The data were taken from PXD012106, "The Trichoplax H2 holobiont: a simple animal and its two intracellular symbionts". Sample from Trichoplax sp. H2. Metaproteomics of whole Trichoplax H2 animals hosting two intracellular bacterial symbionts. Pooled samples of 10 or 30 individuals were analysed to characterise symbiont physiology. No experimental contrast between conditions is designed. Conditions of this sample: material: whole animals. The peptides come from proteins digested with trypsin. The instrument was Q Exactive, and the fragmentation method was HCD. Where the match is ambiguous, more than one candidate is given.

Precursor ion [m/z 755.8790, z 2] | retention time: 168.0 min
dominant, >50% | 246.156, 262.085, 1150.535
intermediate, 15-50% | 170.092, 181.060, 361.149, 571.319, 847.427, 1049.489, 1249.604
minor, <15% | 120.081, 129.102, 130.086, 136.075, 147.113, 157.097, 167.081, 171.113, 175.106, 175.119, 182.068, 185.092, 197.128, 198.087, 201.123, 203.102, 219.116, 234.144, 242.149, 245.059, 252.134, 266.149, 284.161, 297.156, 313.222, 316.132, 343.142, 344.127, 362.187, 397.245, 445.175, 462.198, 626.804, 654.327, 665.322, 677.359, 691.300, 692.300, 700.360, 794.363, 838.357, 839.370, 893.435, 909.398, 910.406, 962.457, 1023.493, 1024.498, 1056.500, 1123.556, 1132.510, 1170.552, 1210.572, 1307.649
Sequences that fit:
  IGAVNYVEC[Carbamidomethyl]SALSK - 90%
Share of listed intensity explained: 12%
Bond coverage: 9 of 13
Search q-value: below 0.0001
Protein: Uncharacterized protein (TRIADDRAFT_20140, B3RJC4)
Observed mass: 1509.743 Da
Order not fixed by the main ion series: I1-G2, C9-L12
Peaks accounted for:
129.102: y_1-H2O
130.086: y_1-NH3
136.075: immonium Y
147.113: y_1
171.113: b_2
234.144: y_2
242.149: b_3
626.804: y_11-NH3 2+
665.322: y_6
700.360: b_7-NH3
794.363: y_7
893.435: y_8
1056.500: y_9
1170.552: y_10
Looks chimeric with: NM[Oxidation]VTSDFEPLDAR [z=2] - y_1 175.119, y_2 246.156, b_2 262.085, b_4 462.198, y_5 571.319, y_7 847.427, y_8 962.457, y_9 1049.489, y_10 1150.535, y_11 1249.604